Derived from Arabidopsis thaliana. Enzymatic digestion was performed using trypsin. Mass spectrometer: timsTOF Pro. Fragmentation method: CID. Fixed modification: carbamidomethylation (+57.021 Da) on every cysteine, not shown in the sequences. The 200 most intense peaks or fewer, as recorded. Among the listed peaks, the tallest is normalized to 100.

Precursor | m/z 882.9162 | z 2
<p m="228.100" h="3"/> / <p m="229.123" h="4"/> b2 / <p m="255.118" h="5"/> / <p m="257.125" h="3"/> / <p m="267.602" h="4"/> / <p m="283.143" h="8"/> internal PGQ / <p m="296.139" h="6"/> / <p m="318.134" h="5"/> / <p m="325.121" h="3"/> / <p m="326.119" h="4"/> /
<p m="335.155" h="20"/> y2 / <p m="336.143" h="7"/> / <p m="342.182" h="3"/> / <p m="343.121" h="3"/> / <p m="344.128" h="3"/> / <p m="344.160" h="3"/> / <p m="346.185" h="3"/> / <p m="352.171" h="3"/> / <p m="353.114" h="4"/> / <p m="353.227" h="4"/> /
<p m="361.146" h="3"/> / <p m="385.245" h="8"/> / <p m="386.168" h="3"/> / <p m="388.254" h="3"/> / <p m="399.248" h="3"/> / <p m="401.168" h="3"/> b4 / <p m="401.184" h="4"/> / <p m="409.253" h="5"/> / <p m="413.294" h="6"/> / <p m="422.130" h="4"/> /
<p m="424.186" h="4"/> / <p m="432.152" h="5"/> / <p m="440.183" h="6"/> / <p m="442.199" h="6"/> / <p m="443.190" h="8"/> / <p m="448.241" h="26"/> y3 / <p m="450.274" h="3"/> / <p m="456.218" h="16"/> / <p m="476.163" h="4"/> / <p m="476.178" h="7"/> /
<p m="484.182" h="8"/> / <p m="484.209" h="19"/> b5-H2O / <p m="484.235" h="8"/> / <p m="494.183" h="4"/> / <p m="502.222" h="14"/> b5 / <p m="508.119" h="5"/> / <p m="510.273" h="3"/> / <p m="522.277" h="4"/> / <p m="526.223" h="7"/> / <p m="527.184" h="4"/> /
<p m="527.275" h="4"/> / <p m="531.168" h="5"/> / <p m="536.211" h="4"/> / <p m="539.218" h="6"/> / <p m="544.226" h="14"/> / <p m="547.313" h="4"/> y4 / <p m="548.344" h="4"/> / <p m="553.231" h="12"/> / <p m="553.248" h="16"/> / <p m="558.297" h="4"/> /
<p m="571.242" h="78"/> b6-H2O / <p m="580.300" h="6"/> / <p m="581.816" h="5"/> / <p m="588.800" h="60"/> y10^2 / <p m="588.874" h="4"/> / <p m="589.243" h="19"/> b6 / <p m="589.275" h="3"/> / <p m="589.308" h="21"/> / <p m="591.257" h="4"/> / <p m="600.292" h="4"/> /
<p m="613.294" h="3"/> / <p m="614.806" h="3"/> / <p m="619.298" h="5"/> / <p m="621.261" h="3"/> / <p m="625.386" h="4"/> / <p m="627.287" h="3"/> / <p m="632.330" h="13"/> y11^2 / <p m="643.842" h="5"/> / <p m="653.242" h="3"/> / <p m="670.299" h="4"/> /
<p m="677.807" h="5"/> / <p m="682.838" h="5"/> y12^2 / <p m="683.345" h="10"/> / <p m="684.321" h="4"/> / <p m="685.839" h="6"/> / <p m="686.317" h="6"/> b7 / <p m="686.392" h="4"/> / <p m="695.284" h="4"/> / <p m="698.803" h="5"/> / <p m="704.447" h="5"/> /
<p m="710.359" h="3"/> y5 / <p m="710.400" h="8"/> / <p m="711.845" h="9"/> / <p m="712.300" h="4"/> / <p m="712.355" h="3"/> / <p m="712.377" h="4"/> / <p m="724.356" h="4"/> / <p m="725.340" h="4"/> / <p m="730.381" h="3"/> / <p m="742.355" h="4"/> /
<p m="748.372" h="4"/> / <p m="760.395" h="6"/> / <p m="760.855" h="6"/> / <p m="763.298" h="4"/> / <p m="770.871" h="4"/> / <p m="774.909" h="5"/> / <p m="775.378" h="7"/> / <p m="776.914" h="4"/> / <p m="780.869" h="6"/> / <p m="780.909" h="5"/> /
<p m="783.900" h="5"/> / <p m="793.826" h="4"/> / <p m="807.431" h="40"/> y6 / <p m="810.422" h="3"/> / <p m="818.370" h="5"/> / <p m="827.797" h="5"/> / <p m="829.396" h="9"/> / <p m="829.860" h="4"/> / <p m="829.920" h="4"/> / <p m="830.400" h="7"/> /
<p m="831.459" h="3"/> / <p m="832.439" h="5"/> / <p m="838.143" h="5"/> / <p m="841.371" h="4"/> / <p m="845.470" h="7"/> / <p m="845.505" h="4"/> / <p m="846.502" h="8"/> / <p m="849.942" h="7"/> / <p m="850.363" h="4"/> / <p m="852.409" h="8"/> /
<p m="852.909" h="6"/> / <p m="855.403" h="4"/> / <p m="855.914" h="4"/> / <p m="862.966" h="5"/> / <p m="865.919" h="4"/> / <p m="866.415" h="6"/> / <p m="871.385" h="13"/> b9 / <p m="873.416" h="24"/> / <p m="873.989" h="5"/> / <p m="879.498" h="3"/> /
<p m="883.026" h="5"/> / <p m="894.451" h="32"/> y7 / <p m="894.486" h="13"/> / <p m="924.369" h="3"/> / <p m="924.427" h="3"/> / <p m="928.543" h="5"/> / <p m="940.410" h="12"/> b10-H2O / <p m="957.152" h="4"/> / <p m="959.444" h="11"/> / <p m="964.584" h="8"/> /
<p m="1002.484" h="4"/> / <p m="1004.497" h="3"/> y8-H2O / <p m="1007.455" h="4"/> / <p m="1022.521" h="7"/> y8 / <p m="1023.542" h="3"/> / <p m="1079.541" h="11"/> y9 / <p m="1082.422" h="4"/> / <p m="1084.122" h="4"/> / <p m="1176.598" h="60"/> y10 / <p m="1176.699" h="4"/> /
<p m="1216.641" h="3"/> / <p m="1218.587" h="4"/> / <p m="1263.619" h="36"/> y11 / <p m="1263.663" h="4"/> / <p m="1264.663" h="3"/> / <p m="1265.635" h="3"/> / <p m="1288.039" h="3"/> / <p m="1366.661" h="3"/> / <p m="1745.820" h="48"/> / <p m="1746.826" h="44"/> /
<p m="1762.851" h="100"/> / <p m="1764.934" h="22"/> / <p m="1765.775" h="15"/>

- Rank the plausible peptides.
  * DLDGTSPGQSPYVLCR - 0.99

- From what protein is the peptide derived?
  Protein NTM1-like 9 (NTL9, F4JN35), residues 140 to 155 (other genes whose proteins hold it: 1).

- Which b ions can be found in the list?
  b2, b4, b5, b6, b7 and b9.

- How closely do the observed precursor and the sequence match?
  Calculated m/z 882.9147 implies an error of +1.7 ppm.